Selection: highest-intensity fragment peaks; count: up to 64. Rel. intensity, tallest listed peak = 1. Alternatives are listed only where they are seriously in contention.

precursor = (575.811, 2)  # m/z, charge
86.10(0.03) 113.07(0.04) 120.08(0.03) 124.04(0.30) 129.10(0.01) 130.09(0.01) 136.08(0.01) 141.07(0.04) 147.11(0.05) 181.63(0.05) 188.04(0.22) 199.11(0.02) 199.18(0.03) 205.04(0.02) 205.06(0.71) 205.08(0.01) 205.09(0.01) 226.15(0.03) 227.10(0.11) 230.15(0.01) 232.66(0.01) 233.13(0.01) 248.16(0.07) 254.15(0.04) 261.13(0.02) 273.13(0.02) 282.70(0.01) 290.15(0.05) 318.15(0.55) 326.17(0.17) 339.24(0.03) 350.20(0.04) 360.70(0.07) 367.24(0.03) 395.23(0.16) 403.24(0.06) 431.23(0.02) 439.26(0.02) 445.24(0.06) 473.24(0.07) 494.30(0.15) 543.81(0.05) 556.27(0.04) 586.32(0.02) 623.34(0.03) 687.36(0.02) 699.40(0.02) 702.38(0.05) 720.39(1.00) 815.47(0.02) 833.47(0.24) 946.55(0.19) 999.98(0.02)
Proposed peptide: GM[Oxidation]LLPEVFTK
Reliability: 99%
Competing matches: none found
Molecular formula: C53H87N11O15S | Monoisotopic mass: 1149.6104 Da | Bond coverage: 8 of 9 | Specificity: one end was not made by the enzyme | Order not shown by the fragments: G1-M2
Peak labels: y6 (720.39); b2 (205.06); b3 (318.15); y7 (833.47); y8 (946.55); int(PEV) (326.17); y3 (395.23); y4 (494.30); int(PE) (227.10); int(PEVF) (473.24); y6^2 (360.70); y2 (248.16); a4 (403.24); y6-H2O (702.38); y1 (147.11); p-CH4SO^2 (543.81); a3 (290.15); b2-CH4SO (141.07); b3-CH4SO (254.15); immonium L/I (86.10); immonium F (120.08); y5 (623.34); b4 (431.23); int(LPEV) (439.26); int(PE-CO) (199.11); int(M[Oxidation]L) (261.13); y7-H2O (815.47); y2-H2O (230.15); y1-NH3 (130.09); y1-H2O (129.10); int(M[Oxidation]L-CO) (233.13)

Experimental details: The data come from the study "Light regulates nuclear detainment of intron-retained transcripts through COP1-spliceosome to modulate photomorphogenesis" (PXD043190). The sample derives from Arabidopsis thaliana. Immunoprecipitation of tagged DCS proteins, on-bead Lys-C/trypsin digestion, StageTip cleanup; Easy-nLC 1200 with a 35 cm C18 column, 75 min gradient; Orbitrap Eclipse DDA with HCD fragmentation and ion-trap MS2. Conditions of this sample: genotype: DCS1 overexpression (YFP tag); treatment: immunoprecipitation bait DCS1 (YFP tag). Proteins were subjected to digestion with trypsin. The spectra were recorded with HCD fragmentation.